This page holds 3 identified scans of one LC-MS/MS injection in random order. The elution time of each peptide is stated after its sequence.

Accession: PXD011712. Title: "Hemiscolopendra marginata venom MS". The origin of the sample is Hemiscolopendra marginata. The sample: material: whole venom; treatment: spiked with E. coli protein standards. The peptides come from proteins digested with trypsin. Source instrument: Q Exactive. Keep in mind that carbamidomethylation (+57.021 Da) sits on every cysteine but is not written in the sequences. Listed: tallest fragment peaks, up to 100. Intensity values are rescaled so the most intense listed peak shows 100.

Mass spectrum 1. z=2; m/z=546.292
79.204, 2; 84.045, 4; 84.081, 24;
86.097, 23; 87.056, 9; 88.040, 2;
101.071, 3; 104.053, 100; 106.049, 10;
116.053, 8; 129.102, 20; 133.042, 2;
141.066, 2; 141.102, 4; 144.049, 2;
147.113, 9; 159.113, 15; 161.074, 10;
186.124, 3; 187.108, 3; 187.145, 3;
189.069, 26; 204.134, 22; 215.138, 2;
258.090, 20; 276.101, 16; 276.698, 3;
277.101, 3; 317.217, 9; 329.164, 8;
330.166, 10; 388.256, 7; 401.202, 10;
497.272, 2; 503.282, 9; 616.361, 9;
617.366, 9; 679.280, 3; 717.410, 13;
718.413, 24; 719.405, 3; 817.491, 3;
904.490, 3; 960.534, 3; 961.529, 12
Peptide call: MGSVTIDAIGK (firm)
Interpreted peaks: 84.081 = imm K-NH3, 86.097 = imm L/I, 88.040 = imm D, 104.053 = imm M, 129.102 = y1-H2O, 147.113 = y1, 161.074 = a2, 186.124 = y2-H2O, 187.108 = y2-NH3, 187.145 = internal TI-CO, 189.069 = b2, 204.134 = y2, 215.138 = internal TI, 258.090 = b3-H2O, 276.101 = b3, 317.217 = y3, 330.166 = internal TID, 388.256 = y4, 401.202 = internal TIDA, 503.282 = y5, 616.361 = y6, 717.410 = y7, 960.534 = y10
RT: 27.7 min

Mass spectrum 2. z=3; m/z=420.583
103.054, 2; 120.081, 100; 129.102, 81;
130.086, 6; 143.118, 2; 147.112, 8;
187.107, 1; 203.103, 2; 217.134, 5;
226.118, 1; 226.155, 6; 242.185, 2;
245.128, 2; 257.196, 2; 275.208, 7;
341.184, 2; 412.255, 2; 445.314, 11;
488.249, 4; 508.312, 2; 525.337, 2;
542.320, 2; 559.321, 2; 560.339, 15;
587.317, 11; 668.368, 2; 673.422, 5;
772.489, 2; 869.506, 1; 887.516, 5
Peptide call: FPKDVLDGLKK (firm)
Interpreted peaks: 120.081 = imm F, 129.102 = y1-H2O, 130.086 = y1-NH3, 147.112 = y1, 217.134 = a2, 226.155 = internal PK, 242.185 = internal LK, 245.128 = b2, 257.196 = y2-H2O, 275.208 = y2, 341.184 = internal PKD, 445.314 = y4, 488.249 = b4, 508.312 = y9²⁺, 559.321 = a5, 560.339 = y5, 587.317 = b5, 673.422 = y6, 772.489 = y7, 869.506 = y8-H2O, 887.516 = y8
RT: 27.4 min

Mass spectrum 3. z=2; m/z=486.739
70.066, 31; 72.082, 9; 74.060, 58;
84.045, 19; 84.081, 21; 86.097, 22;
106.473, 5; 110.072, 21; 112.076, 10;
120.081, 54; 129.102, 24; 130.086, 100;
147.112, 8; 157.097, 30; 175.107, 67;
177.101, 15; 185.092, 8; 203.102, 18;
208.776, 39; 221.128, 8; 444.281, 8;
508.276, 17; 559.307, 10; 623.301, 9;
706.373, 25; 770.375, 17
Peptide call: TTFDTM[+15.9949]LK (firm)
Interpreted peaks: 74.060 = a1, 84.081 = imm K-NH3, 86.097 = imm L/I, 120.081 = imm F, 129.102 = y1-H2O, 130.086 = y1-NH3, 147.112 = y1, 175.107 = a2, 185.092 = b2-H2O, 203.102 = b2, 444.281 = y4-CH4SO, 508.276 = y4, 559.307 = y5-CH4SO, 623.301 = y5, 706.373 = y6-CH4SO, 770.375 = y6
RT: 22.4 min